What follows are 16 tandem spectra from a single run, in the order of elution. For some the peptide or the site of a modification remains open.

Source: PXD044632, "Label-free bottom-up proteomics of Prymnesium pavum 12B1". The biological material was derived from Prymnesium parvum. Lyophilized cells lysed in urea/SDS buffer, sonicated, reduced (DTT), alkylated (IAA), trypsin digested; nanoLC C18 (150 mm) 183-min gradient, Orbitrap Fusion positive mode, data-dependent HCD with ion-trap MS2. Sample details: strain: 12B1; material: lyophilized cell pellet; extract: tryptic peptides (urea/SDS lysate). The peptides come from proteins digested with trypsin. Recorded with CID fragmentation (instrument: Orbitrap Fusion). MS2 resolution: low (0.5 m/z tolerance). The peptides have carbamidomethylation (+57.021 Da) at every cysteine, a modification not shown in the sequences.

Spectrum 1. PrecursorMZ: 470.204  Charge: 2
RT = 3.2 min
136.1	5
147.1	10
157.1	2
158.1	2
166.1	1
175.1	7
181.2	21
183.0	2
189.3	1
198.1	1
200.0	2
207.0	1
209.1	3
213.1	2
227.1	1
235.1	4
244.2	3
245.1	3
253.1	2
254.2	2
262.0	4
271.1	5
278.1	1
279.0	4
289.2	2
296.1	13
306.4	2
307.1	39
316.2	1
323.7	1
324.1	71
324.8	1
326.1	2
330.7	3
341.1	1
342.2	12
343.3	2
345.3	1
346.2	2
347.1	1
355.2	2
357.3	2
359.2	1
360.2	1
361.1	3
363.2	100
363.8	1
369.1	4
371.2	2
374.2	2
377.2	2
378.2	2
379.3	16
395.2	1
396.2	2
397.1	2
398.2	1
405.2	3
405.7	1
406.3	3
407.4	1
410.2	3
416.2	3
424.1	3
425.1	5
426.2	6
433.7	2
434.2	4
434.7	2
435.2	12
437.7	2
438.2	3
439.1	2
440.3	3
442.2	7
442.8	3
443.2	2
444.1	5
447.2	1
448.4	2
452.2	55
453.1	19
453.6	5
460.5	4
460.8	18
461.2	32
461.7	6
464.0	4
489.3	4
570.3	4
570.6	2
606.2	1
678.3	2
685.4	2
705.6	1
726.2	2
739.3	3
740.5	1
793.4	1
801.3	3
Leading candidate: unidentified
Observed mass: 938.393 Da

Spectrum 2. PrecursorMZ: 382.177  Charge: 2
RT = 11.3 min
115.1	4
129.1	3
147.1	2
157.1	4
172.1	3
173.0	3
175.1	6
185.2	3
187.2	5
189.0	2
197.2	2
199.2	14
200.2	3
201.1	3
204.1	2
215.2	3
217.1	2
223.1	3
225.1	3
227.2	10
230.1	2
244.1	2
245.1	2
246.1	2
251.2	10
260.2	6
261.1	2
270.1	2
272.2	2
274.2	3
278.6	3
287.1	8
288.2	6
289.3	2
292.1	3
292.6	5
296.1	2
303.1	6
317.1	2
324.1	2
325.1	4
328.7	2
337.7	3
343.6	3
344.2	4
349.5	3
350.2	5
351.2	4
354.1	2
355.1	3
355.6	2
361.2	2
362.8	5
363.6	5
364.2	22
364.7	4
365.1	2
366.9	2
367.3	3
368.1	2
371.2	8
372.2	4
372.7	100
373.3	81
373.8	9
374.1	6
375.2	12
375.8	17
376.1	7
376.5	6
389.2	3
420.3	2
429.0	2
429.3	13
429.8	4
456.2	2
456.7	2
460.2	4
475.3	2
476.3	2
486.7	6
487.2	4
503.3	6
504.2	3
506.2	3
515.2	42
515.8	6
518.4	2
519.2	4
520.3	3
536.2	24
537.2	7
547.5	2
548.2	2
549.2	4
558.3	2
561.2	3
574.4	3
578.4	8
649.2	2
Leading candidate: unassigned
Observed mass: 762.339 Da

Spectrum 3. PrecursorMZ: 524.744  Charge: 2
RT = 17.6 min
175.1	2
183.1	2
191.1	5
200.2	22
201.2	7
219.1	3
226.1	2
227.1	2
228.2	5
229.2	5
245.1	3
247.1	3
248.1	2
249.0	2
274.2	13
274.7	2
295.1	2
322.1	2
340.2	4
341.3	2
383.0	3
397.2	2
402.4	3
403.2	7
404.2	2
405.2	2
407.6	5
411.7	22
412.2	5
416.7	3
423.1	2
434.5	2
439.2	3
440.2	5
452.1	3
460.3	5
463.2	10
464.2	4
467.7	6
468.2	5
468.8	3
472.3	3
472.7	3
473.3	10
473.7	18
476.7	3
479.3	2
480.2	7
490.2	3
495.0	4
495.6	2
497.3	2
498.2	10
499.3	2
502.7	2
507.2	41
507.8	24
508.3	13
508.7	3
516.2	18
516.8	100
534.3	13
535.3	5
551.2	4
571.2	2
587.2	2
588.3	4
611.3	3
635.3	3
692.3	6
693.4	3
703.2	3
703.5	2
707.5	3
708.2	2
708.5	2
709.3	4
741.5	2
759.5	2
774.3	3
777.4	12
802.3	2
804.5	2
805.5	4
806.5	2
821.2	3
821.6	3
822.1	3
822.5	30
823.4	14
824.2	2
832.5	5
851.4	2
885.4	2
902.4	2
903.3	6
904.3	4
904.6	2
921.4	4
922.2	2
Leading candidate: no confident match
Observed mass: 1047.473 Da

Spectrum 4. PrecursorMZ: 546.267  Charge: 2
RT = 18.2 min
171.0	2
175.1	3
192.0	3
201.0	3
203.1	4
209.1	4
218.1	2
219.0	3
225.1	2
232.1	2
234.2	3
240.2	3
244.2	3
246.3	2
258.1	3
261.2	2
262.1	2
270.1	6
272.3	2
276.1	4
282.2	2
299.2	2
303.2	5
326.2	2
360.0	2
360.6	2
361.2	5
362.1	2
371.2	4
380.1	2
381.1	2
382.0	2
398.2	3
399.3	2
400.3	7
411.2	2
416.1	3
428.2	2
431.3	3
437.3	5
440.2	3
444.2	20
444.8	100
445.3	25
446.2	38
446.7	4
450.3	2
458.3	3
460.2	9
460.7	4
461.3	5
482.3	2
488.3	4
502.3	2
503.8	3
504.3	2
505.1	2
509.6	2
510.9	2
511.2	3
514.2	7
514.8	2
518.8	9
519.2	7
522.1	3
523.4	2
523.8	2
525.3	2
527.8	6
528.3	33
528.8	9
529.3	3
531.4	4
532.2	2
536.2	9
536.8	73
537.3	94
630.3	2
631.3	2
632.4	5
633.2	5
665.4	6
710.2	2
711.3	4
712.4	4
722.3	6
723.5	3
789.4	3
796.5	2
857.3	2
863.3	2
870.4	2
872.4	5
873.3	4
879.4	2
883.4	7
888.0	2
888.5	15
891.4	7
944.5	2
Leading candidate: unidentified
Observed mass: 1090.519 Da

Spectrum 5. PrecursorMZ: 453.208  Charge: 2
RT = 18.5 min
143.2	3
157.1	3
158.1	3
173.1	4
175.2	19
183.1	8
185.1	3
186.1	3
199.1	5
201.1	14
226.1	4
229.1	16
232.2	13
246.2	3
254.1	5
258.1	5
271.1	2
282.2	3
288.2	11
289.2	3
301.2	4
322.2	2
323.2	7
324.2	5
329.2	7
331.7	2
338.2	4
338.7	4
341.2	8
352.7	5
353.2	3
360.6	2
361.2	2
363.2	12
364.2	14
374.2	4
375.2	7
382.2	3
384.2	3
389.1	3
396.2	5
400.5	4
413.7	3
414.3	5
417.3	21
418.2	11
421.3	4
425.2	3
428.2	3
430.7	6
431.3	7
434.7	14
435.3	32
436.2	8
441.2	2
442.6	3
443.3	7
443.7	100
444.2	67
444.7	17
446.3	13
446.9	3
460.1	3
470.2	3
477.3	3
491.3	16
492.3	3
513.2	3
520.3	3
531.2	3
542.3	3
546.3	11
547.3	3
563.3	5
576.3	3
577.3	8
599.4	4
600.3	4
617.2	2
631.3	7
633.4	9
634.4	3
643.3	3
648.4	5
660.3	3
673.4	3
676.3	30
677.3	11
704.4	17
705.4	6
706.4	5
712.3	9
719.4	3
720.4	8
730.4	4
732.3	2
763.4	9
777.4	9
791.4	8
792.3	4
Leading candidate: AADAMAEAR, probability 98%
Mods: none
Explained intensity: 21%
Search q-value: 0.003
Species: Prymnesium parvum
Observed mass: 904.401 Da
Residues whose order the peaks leave open: none
Annotation:
175.2 → y1
246.2 → y2
375.2 → y3
446.3 → y4
577.3 → y5
648.4 → y6
763.4 → y7
143.2 → b2
258.1 → b3
329.2 → b4
531.2 → b6
660.3 → b7
229.1 → y2-NH3
513.2 → b6-H2O
444.2 → parent-H2O^2

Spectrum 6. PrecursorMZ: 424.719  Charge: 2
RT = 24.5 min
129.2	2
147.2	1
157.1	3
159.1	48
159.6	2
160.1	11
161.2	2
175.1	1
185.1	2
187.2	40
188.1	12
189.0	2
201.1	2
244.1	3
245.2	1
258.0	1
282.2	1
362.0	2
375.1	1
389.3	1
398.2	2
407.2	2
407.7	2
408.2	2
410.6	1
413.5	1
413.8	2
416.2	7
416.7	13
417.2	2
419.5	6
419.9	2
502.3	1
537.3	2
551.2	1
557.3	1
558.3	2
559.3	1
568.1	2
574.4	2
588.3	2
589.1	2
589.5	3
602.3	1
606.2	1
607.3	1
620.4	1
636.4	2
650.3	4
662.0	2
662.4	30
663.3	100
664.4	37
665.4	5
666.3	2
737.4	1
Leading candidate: no reliable match
Observed mass: 847.423 Da

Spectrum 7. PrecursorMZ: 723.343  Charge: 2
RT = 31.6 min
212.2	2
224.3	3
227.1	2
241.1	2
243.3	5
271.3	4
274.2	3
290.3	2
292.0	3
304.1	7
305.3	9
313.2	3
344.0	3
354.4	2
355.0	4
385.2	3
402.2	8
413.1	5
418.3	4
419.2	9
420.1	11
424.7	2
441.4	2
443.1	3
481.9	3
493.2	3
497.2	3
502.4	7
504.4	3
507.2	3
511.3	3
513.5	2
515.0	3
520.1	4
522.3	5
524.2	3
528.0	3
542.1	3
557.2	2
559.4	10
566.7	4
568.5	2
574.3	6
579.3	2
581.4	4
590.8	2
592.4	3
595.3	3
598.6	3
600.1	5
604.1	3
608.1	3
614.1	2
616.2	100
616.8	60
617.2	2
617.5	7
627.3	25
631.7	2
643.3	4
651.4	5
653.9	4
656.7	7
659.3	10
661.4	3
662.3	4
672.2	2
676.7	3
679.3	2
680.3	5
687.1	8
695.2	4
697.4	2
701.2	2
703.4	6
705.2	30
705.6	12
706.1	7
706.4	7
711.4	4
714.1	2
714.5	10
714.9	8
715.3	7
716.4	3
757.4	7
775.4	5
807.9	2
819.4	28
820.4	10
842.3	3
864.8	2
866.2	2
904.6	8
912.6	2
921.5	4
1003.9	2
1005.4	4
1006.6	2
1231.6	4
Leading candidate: no reliable match
Observed mass: 1444.671 Da

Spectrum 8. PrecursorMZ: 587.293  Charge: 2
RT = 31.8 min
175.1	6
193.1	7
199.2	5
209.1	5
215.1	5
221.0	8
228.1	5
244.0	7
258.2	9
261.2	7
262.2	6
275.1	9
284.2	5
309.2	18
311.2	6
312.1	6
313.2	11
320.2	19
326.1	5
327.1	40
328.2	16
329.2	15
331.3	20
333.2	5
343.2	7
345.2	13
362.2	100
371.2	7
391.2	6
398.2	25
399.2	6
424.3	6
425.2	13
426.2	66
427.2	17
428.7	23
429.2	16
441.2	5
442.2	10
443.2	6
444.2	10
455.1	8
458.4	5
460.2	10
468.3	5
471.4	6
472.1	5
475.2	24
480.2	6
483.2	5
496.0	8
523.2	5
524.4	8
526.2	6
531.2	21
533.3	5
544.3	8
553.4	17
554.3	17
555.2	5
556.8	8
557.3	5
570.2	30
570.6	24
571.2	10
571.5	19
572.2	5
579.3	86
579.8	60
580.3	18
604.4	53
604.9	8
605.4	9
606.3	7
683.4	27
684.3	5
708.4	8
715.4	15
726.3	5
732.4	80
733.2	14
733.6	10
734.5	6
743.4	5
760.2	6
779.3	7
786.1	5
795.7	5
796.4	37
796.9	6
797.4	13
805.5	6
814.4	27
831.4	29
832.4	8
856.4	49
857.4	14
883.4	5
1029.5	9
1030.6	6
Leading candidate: none found
Observed mass: 1172.571 Da

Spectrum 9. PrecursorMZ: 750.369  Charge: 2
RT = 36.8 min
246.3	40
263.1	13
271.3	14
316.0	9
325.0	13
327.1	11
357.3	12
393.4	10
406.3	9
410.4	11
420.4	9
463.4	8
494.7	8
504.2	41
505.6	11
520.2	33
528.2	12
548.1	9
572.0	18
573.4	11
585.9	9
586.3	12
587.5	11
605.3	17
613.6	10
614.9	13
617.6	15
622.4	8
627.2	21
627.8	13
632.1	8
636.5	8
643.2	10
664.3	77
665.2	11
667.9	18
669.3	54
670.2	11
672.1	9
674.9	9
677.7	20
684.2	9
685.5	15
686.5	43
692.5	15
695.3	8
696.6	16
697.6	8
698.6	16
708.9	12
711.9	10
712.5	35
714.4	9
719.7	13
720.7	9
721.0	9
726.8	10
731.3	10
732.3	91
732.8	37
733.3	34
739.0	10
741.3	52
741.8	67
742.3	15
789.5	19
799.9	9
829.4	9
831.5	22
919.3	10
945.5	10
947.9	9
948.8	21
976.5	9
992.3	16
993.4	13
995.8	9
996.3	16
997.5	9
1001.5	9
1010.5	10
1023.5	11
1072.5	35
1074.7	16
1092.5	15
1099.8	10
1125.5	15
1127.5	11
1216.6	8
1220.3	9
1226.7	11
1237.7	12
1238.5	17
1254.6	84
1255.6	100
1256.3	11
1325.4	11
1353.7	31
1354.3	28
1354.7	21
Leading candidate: VYYSRPTEEEVK, probability 90%
Mods: none
Explained intensity: 22%
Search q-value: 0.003
Species: Prymnesium parvum
Observed mass: 1498.723 Da
Residues whose order the peaks leave open: V1-Y2, S4-R5, P6-E8
Annotation:
246.3 → y2
504.2 → y4
831.5 → y7
1074.7 → y9
1237.7 → y10
263.1 → b2
669.3 → b5
1125.5 → b9
1254.6 → b10
1353.7 → b11
357.3 → y3-H2O
741.8 → parent-H2O^2
670.2 → b5 13C

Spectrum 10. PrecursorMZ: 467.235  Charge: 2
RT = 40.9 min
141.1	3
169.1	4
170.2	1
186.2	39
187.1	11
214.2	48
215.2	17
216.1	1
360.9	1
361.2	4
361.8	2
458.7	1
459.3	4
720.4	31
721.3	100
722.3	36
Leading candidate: not identified
Observed mass: 932.455 Da

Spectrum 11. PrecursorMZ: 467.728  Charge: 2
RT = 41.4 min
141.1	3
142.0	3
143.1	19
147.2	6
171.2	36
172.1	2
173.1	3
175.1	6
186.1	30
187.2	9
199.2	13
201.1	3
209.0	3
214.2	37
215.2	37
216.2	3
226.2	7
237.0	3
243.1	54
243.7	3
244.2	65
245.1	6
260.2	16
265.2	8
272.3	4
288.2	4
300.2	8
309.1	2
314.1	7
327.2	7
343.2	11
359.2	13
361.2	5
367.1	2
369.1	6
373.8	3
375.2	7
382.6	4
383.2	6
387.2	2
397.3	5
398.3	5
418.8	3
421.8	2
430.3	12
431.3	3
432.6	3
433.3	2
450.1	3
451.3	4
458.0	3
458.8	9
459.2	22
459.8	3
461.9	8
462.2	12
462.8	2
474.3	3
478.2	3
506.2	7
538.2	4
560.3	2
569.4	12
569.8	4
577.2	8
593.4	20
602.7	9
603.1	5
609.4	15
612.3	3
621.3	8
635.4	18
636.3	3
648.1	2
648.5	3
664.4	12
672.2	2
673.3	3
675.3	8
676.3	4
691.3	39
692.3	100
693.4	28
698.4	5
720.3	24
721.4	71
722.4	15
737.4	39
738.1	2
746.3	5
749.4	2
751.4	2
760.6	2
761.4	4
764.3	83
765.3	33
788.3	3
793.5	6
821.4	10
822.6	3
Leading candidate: AVEMEDIK, probability 80%; else IEAFDDPK, probability 10%
Different peptides fit this precursor.
Observed mass: 933.441 Da
Annotation under the best match:
147.2 → y1
260.2 → y2
375.2 → y3
635.4 → y5
764.3 → y6
171.2 → b2
300.2 → b3
560.3 → b5
675.3 → b6
788.3 → b7
143.1 → a2
272.3 → a3
458.8 → parent-H2O^2
636.3 → y5 13C
676.3 → b6 13C
765.3 → y6 13C

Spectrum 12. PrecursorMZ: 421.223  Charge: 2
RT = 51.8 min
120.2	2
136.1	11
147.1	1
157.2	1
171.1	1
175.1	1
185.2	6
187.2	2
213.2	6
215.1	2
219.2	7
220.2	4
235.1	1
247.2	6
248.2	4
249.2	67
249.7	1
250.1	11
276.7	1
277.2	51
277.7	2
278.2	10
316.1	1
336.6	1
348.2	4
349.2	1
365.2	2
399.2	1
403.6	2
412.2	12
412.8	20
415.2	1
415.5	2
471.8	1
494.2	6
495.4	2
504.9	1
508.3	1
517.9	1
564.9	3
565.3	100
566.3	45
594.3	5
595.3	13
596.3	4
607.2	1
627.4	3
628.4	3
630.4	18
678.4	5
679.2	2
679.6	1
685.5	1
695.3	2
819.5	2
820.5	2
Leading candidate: YLAEFAK, probability 60%
Observed mass: 840.431 Da
Annotation:
365.2 → y3
494.2 → y4
565.3 → y5
678.4 → y6
277.2 → b2
249.2 → a2
412.2 → parent-H2O^2
495.4 → y4 13C
566.3 → y5 13C

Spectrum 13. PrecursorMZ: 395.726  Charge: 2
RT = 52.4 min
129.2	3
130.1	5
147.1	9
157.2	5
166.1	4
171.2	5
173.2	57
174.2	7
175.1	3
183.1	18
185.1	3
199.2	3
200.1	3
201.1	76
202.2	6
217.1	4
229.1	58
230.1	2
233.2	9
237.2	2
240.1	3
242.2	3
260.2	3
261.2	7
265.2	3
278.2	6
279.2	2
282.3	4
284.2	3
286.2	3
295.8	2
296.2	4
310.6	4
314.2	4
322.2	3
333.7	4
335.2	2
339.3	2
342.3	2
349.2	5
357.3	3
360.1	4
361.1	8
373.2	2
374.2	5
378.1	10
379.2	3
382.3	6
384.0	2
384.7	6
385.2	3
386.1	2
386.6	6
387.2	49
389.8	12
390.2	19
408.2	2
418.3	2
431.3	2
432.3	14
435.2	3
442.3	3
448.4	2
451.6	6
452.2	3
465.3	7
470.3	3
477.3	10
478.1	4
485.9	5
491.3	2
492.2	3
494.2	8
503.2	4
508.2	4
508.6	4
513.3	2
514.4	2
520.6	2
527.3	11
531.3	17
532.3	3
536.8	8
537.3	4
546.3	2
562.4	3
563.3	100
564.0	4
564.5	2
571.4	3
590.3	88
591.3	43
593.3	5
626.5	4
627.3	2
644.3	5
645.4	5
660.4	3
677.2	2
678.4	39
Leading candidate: SLLQAMK, probability 65%
Observed mass: 789.437 Da
Annotation:
147.1 → y1
278.2 → y2
349.2 → y3
477.3 → y4
590.3 → y5
201.1 → b2
314.2 → b3
442.3 → b4
513.3 → b5
644.3 → b6
183.1 → b2-H2O
173.2 → a2
286.2 → a3
387.2 → parent-H2O^2
591.3 → y5 13C

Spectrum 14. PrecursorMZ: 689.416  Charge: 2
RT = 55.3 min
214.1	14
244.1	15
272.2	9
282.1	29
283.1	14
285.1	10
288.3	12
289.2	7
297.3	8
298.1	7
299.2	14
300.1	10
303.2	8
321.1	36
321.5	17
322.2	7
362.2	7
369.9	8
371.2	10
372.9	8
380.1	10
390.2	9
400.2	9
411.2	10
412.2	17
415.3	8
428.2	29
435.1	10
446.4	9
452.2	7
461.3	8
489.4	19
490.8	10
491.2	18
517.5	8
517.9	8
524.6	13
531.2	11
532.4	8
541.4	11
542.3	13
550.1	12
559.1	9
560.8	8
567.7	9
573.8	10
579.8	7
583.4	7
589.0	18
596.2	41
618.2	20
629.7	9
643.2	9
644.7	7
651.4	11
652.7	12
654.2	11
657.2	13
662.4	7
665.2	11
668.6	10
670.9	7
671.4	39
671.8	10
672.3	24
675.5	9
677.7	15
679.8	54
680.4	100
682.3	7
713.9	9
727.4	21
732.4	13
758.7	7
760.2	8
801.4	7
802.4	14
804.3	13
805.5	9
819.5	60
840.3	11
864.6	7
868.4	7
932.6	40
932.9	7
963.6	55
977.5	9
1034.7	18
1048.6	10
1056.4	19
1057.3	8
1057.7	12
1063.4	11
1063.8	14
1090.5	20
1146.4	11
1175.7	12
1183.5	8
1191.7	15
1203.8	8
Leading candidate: no confident match
Observed mass: 1376.817 Da

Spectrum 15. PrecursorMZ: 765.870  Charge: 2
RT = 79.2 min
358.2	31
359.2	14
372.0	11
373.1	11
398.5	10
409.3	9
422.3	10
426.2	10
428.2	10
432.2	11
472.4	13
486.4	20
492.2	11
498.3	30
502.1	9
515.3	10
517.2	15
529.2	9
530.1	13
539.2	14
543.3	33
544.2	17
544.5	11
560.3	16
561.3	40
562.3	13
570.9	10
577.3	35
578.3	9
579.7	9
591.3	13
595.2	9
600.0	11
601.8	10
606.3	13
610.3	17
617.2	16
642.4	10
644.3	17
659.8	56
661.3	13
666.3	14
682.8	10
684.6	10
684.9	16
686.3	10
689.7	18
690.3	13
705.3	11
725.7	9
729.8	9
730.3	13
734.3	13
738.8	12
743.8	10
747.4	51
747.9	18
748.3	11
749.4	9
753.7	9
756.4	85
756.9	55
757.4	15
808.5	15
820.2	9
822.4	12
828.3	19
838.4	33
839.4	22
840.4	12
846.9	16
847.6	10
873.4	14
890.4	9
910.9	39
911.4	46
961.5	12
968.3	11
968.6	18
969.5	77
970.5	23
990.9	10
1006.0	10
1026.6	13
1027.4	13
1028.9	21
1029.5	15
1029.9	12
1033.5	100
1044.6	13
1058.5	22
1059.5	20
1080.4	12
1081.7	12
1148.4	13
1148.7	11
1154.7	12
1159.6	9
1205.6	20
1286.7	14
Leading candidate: VLLGDPACVNDAMR, probability 98%
Mods: only the fixed ones
Explained intensity: 23%
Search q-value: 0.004
Species: Prymnesium parvum
Observed mass: 1529.725 Da
Residues whose order the peaks leave open: V1-L2, P6-A7, A12-R14
Annotation:
492.2 → y4
606.3 → y5
705.3 → y6
1033.5 → y9
1148.4 → y10
1205.6 → y11
659.8 → y12^2
498.3 → b5
666.3 → b7
1154.7 → b11
577.3 → b6-H2O
808.5 → b8-H2O
756.4 → parent-H2O^2
578.3 → b6-H2O 13C

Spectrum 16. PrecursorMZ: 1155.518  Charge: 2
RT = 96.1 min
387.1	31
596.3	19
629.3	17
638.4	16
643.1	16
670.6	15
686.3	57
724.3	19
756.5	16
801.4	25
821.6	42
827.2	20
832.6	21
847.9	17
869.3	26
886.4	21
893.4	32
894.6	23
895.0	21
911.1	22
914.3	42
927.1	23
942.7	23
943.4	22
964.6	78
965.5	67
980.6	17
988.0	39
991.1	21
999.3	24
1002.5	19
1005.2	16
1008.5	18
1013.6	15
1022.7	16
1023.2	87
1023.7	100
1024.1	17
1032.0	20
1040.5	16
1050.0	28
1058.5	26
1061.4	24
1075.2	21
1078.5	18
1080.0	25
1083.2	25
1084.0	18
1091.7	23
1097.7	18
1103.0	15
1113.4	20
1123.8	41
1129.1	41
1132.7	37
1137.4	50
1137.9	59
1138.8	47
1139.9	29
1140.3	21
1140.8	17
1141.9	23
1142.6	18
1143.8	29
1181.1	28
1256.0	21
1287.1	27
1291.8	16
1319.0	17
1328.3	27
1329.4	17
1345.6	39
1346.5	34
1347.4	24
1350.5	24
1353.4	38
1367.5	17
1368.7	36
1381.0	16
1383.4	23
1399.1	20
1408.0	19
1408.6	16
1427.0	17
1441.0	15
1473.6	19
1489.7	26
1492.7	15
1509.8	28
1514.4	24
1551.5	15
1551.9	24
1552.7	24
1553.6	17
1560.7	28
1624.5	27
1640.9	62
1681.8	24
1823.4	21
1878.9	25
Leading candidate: FLNEDNGLQM(+15.99)AFLDGNQPDR, probability 90%
Mods: oxidation on M10
Explained intensity: 13%
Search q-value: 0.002
Observed mass: 2309.021 Da
Residues whose order the peaks leave open: F1-M10, N16-Q17, P18-R20
Annotation:
387.1 → y3
629.3 → y5
686.3 → y6
801.4 → y7
914.3 → y8
1061.4 → y9
1132.7 → y10
1509.8 → b13
1681.8 → b15
1560.7 → y14-NH3
886.4 → b8-NH3
1492.7 → b13-NH3